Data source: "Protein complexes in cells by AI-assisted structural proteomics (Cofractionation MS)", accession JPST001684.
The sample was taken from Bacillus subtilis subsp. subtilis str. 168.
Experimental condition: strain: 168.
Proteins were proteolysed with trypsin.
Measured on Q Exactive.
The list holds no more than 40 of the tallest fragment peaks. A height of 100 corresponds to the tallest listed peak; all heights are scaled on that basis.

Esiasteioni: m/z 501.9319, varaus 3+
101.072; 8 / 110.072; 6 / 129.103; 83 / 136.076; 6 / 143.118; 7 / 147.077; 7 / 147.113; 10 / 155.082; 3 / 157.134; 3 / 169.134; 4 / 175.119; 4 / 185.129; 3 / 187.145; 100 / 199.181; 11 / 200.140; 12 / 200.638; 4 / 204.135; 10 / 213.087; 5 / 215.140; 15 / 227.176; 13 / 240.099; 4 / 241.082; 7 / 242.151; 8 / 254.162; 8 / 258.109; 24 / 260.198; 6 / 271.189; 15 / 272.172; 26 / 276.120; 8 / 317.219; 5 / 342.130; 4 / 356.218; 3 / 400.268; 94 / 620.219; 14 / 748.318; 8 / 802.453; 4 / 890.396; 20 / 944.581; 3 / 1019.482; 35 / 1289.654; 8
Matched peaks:
147.113 → y1 +K
400.268 → y3 +PR
200.638 → y3²⁺
1019.482 → y8
1289.654 → y11 +AAK
215.140 → b2 +TL
129.103 → y1-H2O
187.145 → a2
157.134 → int LA-CO
185.129 → int LA
200.140 → int AK
213.087 → int PD
254.162 → int PR
342.130 → int PDE
620.219 → int PDEYD
136.076 → Y immonium
Putative peptide: TLAAKPDEYDPRK - weak
Neutral mass: 1502.774 Da